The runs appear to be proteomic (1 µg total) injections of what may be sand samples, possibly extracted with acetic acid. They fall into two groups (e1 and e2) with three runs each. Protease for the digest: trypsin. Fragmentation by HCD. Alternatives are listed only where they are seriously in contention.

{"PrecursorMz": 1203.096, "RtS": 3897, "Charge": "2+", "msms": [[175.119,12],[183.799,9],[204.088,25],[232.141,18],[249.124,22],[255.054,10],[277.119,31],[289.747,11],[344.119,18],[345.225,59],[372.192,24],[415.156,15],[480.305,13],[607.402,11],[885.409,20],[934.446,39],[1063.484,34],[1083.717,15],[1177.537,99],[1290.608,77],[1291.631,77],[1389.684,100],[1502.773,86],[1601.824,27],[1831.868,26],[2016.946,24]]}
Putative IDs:
1. EFLANNDVIVINEGANTMDIGR - 99%
Modified residues: none
Monoisotopic mass: 2404.1693 Da
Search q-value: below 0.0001
Order taken from the database: E1-F2, L3-D7, G14-D19
Peak labels:
mz,ion
175.119,y1
232.141,y2
345.225,y3
934.446,y9
1063.484,y10
1177.537,y11
1290.608,y12
1389.684,y13
1502.773,y14
1601.824,y15
277.119,b2
372.192,b3-18
885.409,b8-18
249.124,a2
344.119,internal NND
415.156,internal ANND